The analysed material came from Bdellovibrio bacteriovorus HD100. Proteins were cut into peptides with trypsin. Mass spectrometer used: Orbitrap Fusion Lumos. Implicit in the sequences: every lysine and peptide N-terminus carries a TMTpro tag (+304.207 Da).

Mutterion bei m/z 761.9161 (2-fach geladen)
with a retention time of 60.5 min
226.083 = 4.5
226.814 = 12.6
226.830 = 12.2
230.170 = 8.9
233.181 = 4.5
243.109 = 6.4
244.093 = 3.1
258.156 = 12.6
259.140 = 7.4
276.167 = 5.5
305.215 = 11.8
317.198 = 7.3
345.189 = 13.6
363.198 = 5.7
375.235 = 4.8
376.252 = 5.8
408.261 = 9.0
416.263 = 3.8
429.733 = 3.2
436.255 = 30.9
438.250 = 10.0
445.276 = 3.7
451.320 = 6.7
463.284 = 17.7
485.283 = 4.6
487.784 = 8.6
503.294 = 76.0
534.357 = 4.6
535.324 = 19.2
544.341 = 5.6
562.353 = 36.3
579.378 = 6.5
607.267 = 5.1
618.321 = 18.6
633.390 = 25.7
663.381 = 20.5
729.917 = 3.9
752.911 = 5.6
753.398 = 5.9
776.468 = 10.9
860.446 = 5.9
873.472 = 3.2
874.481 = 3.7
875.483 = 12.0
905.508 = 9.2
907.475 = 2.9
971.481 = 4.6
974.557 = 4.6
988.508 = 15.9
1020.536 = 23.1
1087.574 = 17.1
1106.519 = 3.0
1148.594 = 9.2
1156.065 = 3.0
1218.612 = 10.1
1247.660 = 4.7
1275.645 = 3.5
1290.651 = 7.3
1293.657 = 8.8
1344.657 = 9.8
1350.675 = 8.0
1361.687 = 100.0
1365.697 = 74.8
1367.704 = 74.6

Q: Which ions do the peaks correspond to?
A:
y(2) +TR 276.167
y(3) +V 375.235
y(4) +Q 503.294
y(5) +D 618.321
y(7) +LE 860.446
y(8) +Q 988.508
y(9) +V 1087.574
b(1) +M 436.255
b(2) +V 535.324
b(3) +Q 663.381
b(4) +L 776.468
b(5) +E 905.508
b(6) +D 1020.536
b(7) +Q 1148.594
b(8) +V 1247.660
y(2)-H2O 258.156
y(2)-NH3 259.140
y(4)-H2O 485.283
y(8)-NH3 971.481
a(1) 408.261
precursor-H2O^2 752.911
precursor-NH3^2 753.398
intact tag 305.215

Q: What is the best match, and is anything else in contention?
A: MVQLEDQVTR, confident, 99%

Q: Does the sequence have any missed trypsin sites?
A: Missed cleavages: none.